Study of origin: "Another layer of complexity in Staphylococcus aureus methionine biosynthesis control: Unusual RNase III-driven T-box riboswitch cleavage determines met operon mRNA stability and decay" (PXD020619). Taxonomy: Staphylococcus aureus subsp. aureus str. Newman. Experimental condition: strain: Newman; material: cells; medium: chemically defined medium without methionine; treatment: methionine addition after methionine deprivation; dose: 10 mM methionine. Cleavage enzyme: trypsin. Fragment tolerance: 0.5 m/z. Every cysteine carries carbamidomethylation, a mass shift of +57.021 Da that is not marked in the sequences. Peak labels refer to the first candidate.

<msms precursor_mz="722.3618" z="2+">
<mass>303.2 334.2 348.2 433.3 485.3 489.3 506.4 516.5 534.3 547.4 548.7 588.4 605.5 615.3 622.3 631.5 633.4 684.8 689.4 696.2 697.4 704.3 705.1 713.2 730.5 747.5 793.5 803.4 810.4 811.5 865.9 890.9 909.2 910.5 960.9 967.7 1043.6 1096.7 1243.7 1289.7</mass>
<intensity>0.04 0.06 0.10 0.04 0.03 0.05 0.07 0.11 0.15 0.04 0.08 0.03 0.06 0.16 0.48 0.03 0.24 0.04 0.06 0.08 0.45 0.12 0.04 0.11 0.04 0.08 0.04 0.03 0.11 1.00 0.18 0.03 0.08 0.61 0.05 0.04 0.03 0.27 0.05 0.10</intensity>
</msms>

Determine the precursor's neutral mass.
1442.709 Da, which is the difference m/z − 1.00728 multiplied by 2.

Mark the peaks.
485.3: y(4), 697.4: y(6), 811.5: y(7), 910.5: y(8), 1096.7: y(9), 548.7: y(9)^2, 1243.7: y(10), 622.3: y(10)^2, 348.2: b(3), 534.3: b(4), 633.4: b(5), 747.5: b(6), 1289.7: b(11), 793.5: y(7)-18, 516.5: b(4)-18, 615.3: b(5)-18, 730.5: b(6)-17, 506.4: a(4), 605.5: a(5), 713.2: prec-18^2

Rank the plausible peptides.
SLFWVNPDCGLK(+8) 99%

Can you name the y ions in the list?
y4, y6, y7, y8, y9 and y10.

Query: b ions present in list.
b3, b4, b5, b6 and b11.